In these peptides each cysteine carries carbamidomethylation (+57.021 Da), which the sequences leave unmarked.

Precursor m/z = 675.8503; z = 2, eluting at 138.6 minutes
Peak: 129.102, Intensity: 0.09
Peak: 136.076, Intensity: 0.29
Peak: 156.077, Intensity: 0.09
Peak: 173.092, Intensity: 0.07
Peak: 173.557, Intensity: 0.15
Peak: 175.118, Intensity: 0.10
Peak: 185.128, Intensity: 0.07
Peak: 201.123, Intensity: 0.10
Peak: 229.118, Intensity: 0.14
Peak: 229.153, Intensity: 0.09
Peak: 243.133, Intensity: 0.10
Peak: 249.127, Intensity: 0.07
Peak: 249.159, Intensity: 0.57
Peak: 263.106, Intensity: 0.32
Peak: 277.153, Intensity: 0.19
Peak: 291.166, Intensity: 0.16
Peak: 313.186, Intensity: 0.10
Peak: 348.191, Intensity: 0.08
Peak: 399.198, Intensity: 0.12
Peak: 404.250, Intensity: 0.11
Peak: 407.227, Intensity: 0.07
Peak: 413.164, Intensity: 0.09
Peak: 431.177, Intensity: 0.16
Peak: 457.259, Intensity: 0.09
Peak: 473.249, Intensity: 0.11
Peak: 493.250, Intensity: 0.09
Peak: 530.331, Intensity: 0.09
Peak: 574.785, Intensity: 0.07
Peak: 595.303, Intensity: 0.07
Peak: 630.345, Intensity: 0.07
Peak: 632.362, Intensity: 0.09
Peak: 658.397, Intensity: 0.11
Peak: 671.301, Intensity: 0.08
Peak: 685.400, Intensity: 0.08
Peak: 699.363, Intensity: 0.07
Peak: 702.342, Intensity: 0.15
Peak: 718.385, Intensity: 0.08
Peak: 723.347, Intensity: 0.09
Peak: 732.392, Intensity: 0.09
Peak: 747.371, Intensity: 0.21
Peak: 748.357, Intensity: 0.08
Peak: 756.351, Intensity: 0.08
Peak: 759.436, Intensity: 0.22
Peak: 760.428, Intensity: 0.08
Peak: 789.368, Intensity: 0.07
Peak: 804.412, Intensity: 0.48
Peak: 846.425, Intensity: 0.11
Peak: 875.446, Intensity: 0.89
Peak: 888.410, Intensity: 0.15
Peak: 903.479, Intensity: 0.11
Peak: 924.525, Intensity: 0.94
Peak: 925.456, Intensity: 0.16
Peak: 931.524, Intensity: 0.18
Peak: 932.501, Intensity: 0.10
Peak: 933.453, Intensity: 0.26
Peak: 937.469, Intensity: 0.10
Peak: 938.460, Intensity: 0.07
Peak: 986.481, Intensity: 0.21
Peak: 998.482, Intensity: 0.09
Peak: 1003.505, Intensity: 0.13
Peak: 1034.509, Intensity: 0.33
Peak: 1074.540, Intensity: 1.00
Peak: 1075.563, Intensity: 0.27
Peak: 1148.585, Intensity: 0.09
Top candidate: YIAQAGDEVISGK - 0.99
Molecular formula: C59H95N15O21; Theoretical neutral mass: 1349.6827 Da; Precursor error: +2.5 ppm; Explained intensity: 40%; Species: Schaalia odontolytica; Termini: one end was not made by the enzyme; Order taken from the database: Y1-I2, G6-D7, E8-V9, S11-K13
What each peak is:
m/z 1074.540: y11+
m/z 875.446: y9+
m/z 249.159: a2+
m/z 804.412: y8+
m/z 136.076: imm. Y
m/z 986.481: y10-NH3+
m/z 277.153: b2+
m/z 291.166: y3+
m/z 1003.505: y10+
m/z 404.250: y4+
m/z 313.186: internal IAQ
m/z 129.102: y1-H2O+
m/z 632.362: y6+
m/z 493.250: y10-H2O++
m/z 348.191: b3+

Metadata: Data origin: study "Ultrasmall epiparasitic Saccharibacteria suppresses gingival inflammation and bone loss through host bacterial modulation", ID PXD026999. The analysed material came from Schaalia odontolytica. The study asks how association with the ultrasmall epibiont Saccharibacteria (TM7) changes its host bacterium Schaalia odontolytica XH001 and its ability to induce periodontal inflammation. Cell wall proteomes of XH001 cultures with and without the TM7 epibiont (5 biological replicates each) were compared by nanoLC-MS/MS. Cells grown 24 h in BHI; SDS boiling, freeze-thaw and washes to purify cell walls; mutanolysin release of cell wall proteins; FASP trypsin digestion; C18 cleanup; nanoLC-MS/MS on Orbitrap Fusion. Sample details: material: cell wall; medium: brain heart infusion (BHI) broth; time: 24 h growth; extract: mutanolysin-released cell wall proteins. Proteolytic enzyme: trypsin. Spectrometer: Orbitrap Fusion.